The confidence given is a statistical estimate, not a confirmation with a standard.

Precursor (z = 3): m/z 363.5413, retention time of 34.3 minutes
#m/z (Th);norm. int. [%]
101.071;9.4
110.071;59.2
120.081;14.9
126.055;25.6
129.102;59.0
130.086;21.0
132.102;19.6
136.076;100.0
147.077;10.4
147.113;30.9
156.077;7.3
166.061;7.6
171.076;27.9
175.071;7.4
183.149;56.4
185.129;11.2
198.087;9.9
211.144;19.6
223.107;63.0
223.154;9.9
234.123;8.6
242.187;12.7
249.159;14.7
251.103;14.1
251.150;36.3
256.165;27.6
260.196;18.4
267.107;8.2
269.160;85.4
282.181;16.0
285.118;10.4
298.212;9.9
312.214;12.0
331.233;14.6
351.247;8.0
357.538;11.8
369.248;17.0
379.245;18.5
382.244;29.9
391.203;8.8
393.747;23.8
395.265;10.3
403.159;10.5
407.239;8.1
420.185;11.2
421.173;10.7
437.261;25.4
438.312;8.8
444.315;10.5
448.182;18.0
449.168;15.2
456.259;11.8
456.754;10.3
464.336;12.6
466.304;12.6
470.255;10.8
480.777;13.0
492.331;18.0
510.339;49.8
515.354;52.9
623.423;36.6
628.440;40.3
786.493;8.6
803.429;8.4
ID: QSSYLKIHL
Posterior probability: 99%
Formula: C50H81N13O14 | Precursor mass error: -0.5 ppm | Measured neutral mass: 1087.602 Da | Cleavage: one end was not made by the enzyme | Residues whose order the peaks leave open: none
Ions assigned: 132.102 -> y1 +L; 269.160 -> y2 +H; 382.244 -> y3 +I; 510.339 -> y4 +K; 623.423 -> y5 +L; 312.214 -> y5++; 786.493 -> y6 +Y; 393.747 -> y6++; 437.261 -> y7++ +S; 480.777 -> y8++ +S; 251.150 -> y2-H2O; 492.331 -> y4-H2O; 198.087 -> b2-H2O; 285.118 -> b3-H2O; 448.182 -> b4-H2O; 449.168 -> b4-NH3; 803.429 -> b7-NH3; 470.255 -> b8-H2O++; 101.071 -> a1; 357.538 -> precursor-H2O+++; 147.077 -> SS-CO internal; 175.071 -> SS internal; 223.107 -> SY-CO internal; 242.187 -> LK internal; 251.103 -> SY internal; 379.245 -> KIH internal; 110.071 -> immonium H; 136.076 -> immonium Y

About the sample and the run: Sample details: run type: standard; material: synthetic tryptic peptide pool. Instrument: Orbitrap Fusion ETD (fragmentation by HCD). No biological sample was used; the peptides were synthesised.